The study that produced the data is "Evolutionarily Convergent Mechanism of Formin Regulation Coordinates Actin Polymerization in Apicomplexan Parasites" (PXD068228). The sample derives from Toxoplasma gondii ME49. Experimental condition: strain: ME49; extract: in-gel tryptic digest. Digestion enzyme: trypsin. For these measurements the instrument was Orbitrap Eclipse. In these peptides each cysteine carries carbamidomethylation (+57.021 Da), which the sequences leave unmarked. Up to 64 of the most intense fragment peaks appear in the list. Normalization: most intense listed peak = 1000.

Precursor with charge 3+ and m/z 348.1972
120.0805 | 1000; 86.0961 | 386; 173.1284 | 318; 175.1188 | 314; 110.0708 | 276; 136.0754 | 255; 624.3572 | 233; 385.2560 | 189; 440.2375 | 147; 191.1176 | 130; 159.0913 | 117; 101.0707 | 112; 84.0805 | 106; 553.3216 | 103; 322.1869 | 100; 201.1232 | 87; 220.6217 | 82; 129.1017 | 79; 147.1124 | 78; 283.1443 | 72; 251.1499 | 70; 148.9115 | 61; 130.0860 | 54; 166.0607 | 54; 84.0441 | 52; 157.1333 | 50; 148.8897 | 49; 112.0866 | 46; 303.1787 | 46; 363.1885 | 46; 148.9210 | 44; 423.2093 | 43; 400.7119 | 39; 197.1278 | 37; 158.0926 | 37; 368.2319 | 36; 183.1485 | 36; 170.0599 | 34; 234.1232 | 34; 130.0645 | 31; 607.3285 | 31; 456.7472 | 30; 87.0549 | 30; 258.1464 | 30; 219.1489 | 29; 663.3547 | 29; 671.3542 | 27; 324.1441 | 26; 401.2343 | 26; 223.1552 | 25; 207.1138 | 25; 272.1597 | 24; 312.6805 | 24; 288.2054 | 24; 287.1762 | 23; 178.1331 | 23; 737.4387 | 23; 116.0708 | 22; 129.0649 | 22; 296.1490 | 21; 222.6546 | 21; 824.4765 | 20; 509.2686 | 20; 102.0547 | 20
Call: AFSLALHQR (99%)
Modifications: none
Molecular formula: C47H75N15O12
Precursor error: -2.1 ppm
Cleavages seen: 7 of 8
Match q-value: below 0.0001
Source protein: ubiquitinyl hydrolase 1 (TGME49_246090, A0A125YZJ4)
Position in protein: 306-314
Observed mass: 1041.570 Da
Peak annotations: y1+ 175.1188 | y2+ 303.1787 | y3+ 440.2375 | y3++ 220.6217 | y4+ 553.3216 | y5+ 624.3572 | y5++ 312.6805 | y6+ 737.4387 | y7+ 824.4765 | y1-NH3+ 158.0926 | y3-NH3+ 423.2093 | y5-NH3+ 607.3285 | a2+ 191.1176 | int(SL-CO) 173.1284 | int(SL) 201.1232 | int(LH-CO) 223.1552 | int(LH) 251.1499 | int(SLA) 272.1597 | int(ALH) 322.1869 | Q-NH3 immonium 84.0441 | L/I immonium 86.0961 | Q immonium 101.0707 | H immonium 110.0708 | R-NH3 immonium 112.0866 | F immonium 120.0805